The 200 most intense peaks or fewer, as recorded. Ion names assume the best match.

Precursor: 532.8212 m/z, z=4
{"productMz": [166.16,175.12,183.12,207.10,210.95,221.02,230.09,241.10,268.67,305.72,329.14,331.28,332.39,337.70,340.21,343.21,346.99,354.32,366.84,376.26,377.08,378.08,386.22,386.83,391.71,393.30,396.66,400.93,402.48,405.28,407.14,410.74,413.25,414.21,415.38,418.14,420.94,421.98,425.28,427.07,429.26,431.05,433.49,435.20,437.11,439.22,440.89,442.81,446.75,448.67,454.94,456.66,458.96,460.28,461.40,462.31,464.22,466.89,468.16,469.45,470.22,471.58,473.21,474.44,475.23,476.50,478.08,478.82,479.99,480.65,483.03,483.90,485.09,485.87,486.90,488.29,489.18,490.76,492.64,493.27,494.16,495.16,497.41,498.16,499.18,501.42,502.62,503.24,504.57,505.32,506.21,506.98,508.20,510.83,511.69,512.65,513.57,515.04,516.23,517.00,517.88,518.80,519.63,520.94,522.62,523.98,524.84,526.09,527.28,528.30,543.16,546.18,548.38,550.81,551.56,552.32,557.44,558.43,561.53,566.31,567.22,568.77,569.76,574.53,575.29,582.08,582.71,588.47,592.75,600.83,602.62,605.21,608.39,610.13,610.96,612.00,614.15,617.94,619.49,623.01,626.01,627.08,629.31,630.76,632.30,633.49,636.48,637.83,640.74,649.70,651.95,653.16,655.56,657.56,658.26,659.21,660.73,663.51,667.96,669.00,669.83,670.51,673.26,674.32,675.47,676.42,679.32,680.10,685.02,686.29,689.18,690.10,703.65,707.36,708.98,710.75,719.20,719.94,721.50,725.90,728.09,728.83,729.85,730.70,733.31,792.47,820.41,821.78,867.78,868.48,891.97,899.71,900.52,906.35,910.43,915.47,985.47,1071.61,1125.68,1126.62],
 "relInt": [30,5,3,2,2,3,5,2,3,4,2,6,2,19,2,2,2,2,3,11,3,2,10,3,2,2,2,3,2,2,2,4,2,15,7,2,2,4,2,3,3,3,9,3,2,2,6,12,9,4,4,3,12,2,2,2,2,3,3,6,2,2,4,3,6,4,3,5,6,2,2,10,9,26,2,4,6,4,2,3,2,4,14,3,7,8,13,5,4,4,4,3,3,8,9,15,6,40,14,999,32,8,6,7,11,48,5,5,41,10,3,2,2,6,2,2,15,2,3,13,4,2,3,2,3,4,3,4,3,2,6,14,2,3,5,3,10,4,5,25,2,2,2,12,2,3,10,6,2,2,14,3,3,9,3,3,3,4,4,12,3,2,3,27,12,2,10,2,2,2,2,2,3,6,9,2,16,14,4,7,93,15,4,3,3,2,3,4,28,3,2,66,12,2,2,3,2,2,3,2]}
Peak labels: y2^2+ +RR = 166.16, y8^2+ = 623.01, y10^2+ +PL = 728.09, y10^3+ = 485.87, b3 +[+229.1629]-IAL = 527.28, b4 +M[+15.9949] = 674.32, b12^2+ = 899.71, b3 isotope = 528.30, b4 isotope = 675.47
Proposed sequence: [+229.1629]-IALM[+15.9949]PLLQAEK[+229.1629]DRR, 0.99
Monoisotopic mass: 2127.2604 Da | Share of listed intensity explained: 14% | Bonds covered: 4 of 13 | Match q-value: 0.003

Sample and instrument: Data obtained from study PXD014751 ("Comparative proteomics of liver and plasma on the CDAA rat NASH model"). Organism of origin: Rattus norvegicus. Sample details: strain: Han Wistar (RjHan:WI); time: 12 weeks on diet; diet: CDAA and CSAA animals mixed in one TMT plex. Cleaved with trypsin. Spectra were acquired by CID fragmentation; the instrument was Orbitrap Fusion Lumos. Low-resolution MS/MS; allow 0.5 m/z on fragment masses.